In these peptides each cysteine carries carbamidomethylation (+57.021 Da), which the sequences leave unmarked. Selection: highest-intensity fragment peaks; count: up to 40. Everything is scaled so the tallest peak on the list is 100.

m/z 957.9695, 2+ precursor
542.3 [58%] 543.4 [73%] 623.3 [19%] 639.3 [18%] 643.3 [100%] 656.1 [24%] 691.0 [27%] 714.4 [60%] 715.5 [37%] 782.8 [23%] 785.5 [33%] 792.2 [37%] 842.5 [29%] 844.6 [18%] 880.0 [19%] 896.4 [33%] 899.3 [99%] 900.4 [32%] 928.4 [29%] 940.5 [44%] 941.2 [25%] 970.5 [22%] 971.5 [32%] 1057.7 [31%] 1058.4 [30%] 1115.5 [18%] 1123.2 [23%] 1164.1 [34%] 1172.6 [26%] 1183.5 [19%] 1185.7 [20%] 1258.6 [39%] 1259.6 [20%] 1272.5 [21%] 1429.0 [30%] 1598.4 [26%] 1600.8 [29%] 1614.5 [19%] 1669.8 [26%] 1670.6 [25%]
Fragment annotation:
542.3,y6
643.3,y7 +T
714.4,y8 +A
785.5,y9 +A
842.5,y10 +G
899.3,y11 +G
970.5,y12 +A
1057.7,y13 +S
1258.6,y15 +SN
1600.8,y19
844.6,y20^2 +S
1272.5,b15
639.3,b7-H2O
928.4,b10-NH3
1183.5,b14-H2O
1669.8,b20 or y20-H2O
900.4,y11+i
1259.6,y15+i
Assignment: NLSN[Deamidated]GGLSNSAGGAATGPAAAR - 0.50 / NLSNGGLSN[Deamidated]SAGGAATGPAAAR - 0.35 / N[Deamidated]LSNGGLSNSAGGAATGPAAAR - 0.05
The peaks do not settle the modification site.

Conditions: The sample comes from Chlamydomonas reinhardtii. The proteins underwent trypsin digestion. The mass spectrometer used was LTQ Orbitrap, with CID as the fragmentation method. Fragment tolerance: 0.5 m/z.